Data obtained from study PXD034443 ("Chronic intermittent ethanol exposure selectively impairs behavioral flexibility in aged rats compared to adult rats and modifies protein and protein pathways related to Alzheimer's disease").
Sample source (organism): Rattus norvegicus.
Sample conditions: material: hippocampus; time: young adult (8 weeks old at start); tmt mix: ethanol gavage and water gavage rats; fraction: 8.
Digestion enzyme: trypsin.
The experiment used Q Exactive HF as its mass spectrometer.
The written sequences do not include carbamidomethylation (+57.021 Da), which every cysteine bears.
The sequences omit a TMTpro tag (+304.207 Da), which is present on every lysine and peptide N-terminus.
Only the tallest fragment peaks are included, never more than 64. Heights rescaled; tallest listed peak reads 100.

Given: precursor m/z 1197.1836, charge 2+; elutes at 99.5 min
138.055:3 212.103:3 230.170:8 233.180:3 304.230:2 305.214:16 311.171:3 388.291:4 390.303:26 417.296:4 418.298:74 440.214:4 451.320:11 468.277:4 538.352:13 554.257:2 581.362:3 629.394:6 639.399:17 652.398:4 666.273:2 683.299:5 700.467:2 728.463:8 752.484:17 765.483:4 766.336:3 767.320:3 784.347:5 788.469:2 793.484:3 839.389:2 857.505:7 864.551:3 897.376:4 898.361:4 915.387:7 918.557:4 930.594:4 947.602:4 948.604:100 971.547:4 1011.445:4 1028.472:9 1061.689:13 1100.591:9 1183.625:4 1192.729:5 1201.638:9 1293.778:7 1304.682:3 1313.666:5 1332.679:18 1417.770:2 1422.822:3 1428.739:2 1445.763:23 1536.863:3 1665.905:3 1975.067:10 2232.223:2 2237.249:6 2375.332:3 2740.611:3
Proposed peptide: IPNVENETMIPVLTSK, probability 99%
PTMs: only the fixed ones | Calculated monoisotopic mass: 2392.3533 Da | Precursor mass error: -0.3 ppm | Share of listed intensity explained: 77% | Bonds covered: 13 of 15 | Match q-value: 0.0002 | From protein: Calcium-transporting ATPase type 2C member 1 (Atp2c1, Q64566) | Observed mass: 2392.353 Da | Residues the ladder does not order: P2-N3, P11-V12
Peak labels: 212.103 int(PN); 305.214 cleaved tag; 311.171 int(PNV); 390.303 a1; 418.298 b1; 440.214 int(PNVE); 451.320 y1; 538.352 y2; 554.257 int(PNVEN); 629.394 b3; 639.399 y3; 683.299 int(PNVENE); 700.467 a4; 728.463 b4; 752.484 y4; 857.505 b5; 930.594 y6-H2O; 948.604 y6; 971.547 b6; 1061.689 y7; 1100.591 b7; 1183.625 b8-H2O; 1192.729 y8; 1201.638 b8; 1293.778 y9; 1304.682 a9; 1332.679 b9; 1417.770 a10; 1422.822 y10; 1428.739 b10-NH3; 1445.763 b10; 1536.863 y11; 1665.905 y12